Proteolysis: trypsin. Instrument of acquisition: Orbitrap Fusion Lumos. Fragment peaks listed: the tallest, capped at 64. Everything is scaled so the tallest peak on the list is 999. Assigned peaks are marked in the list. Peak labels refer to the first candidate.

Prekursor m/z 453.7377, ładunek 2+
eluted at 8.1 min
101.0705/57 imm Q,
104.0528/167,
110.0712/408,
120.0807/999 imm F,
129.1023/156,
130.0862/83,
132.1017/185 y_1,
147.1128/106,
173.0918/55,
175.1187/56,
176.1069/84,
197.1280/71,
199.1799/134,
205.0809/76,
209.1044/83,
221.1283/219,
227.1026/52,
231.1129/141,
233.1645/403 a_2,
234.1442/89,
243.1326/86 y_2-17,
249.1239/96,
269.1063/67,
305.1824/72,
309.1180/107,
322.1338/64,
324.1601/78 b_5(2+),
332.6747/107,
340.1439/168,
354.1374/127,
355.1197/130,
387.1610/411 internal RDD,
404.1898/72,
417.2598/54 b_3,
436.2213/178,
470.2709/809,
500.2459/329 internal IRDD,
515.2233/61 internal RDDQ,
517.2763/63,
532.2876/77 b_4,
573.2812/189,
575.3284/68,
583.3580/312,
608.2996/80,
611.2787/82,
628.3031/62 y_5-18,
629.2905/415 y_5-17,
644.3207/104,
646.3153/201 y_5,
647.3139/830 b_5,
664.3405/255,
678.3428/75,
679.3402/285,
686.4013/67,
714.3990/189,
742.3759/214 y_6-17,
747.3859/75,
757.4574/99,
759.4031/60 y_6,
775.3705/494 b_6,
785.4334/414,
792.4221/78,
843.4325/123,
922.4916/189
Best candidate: FIRDDQL (0.99)
PTMs: none
Molecular formula: C40H63N11O13
Mass error: +0.2 ppm
Explained intensity: 43%
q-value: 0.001
Measured neutral mass: 905.461 Da
Residues the ladder does not order: none